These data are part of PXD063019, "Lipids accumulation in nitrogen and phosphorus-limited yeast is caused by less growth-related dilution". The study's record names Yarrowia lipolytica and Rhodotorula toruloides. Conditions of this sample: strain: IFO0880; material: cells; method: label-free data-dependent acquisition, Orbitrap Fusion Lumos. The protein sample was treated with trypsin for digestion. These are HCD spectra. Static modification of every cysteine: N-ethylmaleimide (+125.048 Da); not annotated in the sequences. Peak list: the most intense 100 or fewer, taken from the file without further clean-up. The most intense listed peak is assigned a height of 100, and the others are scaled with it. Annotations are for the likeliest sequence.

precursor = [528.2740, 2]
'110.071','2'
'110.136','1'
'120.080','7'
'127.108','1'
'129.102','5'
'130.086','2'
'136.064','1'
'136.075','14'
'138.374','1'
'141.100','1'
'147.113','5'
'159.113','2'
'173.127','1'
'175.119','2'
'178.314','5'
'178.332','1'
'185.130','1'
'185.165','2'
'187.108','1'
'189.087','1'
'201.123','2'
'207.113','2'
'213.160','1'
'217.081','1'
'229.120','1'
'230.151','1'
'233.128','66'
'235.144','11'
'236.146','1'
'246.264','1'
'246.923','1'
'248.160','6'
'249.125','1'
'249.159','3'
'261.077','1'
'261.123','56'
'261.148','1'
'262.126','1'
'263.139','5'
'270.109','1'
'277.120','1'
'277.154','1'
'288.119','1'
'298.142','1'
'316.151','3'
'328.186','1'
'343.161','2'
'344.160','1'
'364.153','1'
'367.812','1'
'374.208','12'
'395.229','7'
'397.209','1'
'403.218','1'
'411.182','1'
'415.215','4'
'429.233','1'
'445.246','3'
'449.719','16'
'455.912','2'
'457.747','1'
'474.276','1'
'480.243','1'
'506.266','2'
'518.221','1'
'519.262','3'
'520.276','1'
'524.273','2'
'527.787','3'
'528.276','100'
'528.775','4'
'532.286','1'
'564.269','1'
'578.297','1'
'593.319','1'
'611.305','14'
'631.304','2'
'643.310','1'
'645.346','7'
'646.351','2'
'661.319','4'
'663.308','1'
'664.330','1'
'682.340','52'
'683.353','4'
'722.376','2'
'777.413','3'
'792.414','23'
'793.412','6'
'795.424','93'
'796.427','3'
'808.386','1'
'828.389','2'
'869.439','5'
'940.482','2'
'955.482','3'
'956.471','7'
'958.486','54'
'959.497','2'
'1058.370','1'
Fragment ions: 528.276 prec++, 795.424 y7, 233.128 a2, 261.123 b2, 958.486 y8, 682.340 y6, 136.075 imm. Y, 611.305 y5, 374.208 b3, 395.229 y3, 120.080 imm. F, 248.160 y2, 147.113 y1, 129.102 y1-H2O, 661.319 b6, 528.775 prec++ M+1, 445.246 b4, 777.413 y7-H2O, 249.159 internal YI-CO, 796.427 y7 M+1, 940.482 y8-H2O, 959.497 y8 M+1, 524.273 y4, 130.086 y1-NH3, 506.266 y4-H2O, 664.330 y6-H2O, 277.154 internal YI, 217.081 internal SE, 364.153 internal SEF, 808.386 b7, 270.109 internal ASE-H2O, 230.151 y2-H2O, 288.119 internal ASE, 643.310 b6-H2O, 249.125 internal FT, 185.130 internal IA, 277.120 internal EF, 189.087 internal SE-CO, 262.126 b2 M+1
Proposed peptide: PYIASEFTK (prob. 99%)
Elemental formula: C50H74N10O15; Theoretical neutral mass: 1054.5335 Da; Precursor mass error: -0.1 ppm; Backbone bonds with an ion: 8 of 8; Measured neutral mass: 1054.533 Da